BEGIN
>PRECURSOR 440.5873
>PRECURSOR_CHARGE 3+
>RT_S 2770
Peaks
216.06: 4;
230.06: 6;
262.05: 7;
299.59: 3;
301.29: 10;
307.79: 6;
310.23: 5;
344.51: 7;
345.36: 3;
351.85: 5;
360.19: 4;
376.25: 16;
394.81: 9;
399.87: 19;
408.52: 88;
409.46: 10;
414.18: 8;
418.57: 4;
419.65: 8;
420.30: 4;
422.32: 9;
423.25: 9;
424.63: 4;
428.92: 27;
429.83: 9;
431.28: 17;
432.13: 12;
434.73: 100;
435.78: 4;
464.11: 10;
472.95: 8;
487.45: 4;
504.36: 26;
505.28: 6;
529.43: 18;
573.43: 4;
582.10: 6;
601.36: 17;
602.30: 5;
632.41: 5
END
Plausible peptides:
1. (tmt)-SFHSQQK(tmt) (0.98)
Modified residues: a TMT 6/10/11-plex tag on the N-terminus and a TMT 6/10/11-plex tag on K7; Chemical formula: C53[13C]8H96N14[15N]2O16; Calculated mass: 1318.7399 Da; Intensity explained: 64%; Backbone bonds with an ion: 5 of 6; Species: Homo sapiens; Precursor neutral mass: 1318.740 Da; Residues whose order the peaks leave open: S1-F2
Peak assignments:
301.29 b3++
360.19 y4++
376.25 y1
399.87 b5-H2O++
408.52 b5++
428.92 y5++
434.73 precursor-H2O+++
472.95 b6++
504.36 y2
505.28 y2 isotope
573.43 a3
601.36 b3
602.30 b3 isotope
632.41 y3

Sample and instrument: Organism of origin: Homo sapiens. The sample was digested using trypsin. The mass spectrometer used was Orbitrap Fusion, with CID as the fragmentation method. Low-resolution MS/MS; allow 0.5 m/z on fragment masses.